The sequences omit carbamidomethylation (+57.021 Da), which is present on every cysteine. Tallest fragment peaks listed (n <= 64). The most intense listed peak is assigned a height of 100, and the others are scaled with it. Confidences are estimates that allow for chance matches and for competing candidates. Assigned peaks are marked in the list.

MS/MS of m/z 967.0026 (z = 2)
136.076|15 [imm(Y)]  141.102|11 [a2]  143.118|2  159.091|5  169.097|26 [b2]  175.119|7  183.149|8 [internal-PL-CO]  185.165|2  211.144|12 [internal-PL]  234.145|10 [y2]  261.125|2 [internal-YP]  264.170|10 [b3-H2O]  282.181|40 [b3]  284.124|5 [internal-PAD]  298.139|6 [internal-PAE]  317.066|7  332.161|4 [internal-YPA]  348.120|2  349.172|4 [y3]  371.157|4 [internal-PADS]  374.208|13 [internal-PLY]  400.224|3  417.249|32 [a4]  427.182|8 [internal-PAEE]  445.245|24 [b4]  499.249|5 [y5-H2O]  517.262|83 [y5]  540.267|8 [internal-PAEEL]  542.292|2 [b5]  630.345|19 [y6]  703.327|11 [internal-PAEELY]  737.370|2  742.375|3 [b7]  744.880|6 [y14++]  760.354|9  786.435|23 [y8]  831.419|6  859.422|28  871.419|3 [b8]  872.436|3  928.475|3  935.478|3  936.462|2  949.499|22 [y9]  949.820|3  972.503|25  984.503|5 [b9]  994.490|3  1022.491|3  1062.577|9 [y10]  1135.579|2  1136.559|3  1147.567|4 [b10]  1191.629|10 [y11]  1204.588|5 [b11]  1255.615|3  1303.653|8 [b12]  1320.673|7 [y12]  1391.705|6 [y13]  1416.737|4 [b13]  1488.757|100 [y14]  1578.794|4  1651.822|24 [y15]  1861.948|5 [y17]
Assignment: APLYPAEELYGVIPADSK
Estimated confidence: 99%
Modified residues: none
Formula: C90H137N19O28
Calculated mass: 1931.9880 Da
Precursor mass error: +1.3 ppm
Backbone bonds with an ion: 15 of 17
Observed mass: 1931.991 Da

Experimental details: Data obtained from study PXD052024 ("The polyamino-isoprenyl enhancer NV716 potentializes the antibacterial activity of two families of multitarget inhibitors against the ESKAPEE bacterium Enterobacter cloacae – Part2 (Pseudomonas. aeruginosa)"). Sampled organism(s): Pseudomonas aeruginosa BWHPSA046. Sample details: strain: PAO1; material: total cell lysate; extract: streptavidin enrichment of desthiobiotin-clicked proteins. The protein sample was treated with trypsin for digestion. The peptides were measured on Q Exactive Plus. Fragment m/z values are singly charged equivalents where a charge could be assigned, and as recorded otherwise.